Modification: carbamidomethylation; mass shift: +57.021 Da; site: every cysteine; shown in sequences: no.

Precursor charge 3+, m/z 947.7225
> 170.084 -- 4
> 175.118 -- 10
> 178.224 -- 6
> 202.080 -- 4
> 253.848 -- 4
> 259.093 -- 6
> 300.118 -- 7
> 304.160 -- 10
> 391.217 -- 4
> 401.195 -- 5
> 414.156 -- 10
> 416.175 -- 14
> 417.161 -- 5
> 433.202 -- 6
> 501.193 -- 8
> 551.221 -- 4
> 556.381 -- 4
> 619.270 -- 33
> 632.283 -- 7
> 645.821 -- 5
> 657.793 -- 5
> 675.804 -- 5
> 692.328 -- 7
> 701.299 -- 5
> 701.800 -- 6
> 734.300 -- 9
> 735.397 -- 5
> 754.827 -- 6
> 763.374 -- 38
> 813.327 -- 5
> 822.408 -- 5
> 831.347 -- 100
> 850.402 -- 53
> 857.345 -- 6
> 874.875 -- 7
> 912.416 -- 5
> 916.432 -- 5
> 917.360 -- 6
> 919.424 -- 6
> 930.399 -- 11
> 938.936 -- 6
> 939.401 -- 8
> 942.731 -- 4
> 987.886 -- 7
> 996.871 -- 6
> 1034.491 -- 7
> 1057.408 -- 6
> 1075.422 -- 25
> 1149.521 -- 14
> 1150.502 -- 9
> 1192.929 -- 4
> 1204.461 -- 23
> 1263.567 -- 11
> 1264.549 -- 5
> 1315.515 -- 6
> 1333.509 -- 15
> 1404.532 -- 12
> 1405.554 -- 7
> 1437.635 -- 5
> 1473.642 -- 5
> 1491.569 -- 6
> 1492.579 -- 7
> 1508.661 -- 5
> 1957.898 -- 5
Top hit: GVERSYASPSDNSSAEEEDPDGEEER 0.99
Mods: none
Elemental formula: C112H169N33O54
Calculated monoisotopic mass: 2840.1493 Da
Error: -1.3 ppm
Share of listed intensity explained: 76%
Backbone bonds with an ion: 17 of 25
Measured neutral mass: 2840.146 Da
Ion assignments:
> 170.084 -- 4 <?>
> 175.118 -- 10 <y(1)>
> 178.224 -- 6 <?>
> 202.080 -- 4 <internal NS>
> 253.848 -- 4 <?>
> 259.093 -- 6 <internal EE>
> 300.118 -- 7 <internal PSD>
> 304.160 -- 10 <y(2)>
> 391.217 -- 4 <?>
> 401.195 -- 5 <?>
> 414.156 -- 10 <?>
> 416.175 -- 14 <y(7) 2+>
> 417.161 -- 5 <internal SAEE>
> 433.202 -- 6 <y(3)>
> 501.193 -- 8 <internal PSDNS>
> 551.221 -- 4 <?>
> 556.381 -- 4 <?>
> 619.270 -- 33 <y(5)>
> 632.283 -- 7 <b(12) 2+>
> 645.821 -- 5 <?>
> 657.793 -- 5 <?>
> 675.804 -- 5 <b(13) 2+>
> 692.328 -- 7 <b(6)>
> 701.299 -- 5 <?>
> 701.800 -- 6 <?>
> 734.300 -- 9 <y(6)>
> 735.397 -- 5 <?>
> 754.827 -- 6 <b(15) 2+>
> 763.374 -- 38 <b(7)>
> 813.327 -- 5 <y(7)-H2O>
> 822.408 -- 5 <a(8)>
> 831.347 -- 100 <y(7)>
> 850.402 -- 53 <b(8)>
> 857.345 -- 6 <?>
> 874.875 -- 7 <b(17)-H2O 2+>
> 912.416 -- 5 <?>
> 916.432 -- 5 <?>
> 917.360 -- 6 <?>
> 919.424 -- 6 <?>
> 930.399 -- 11 <?>
> 938.936 -- 6 <?>
> 939.401 -- 8 <b(18)-H2O 2+>
> 942.731 -- 4 <?>
> 987.886 -- 7 <y(18)-NH3 2+>
> 996.871 -- 6 <?>
> 1034.491 -- 7 <b(10)>
> 1057.408 -- 6 <y(9)-H2O>
> 1075.422 -- 25 <y(9)>
> 1149.521 -- 14 <b(11)>
> 1150.502 -- 9 <?>
> 1192.929 -- 4 <?>
> 1204.461 -- 23 <y(10)>
> 1263.567 -- 11 <b(12)>
> 1264.549 -- 5 <?>
> 1315.515 -- 6 <y(11)-H2O>
> 1333.509 -- 15 <y(11)>
> 1404.532 -- 12 <y(12)>
> 1405.554 -- 7 <?>
> 1437.635 -- 5 <b(14)>
> 1473.642 -- 5 <?>
> 1491.569 -- 6 <y(13)>
> 1492.579 -- 7 <y(13) isotope>
> 1508.661 -- 5 <b(15)>
> 1957.898 -- 5 <?>

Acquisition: Experimental condition: run type: standard. The technique used to fragment the peptides was HCD. Origin: chemical peptide synthesis.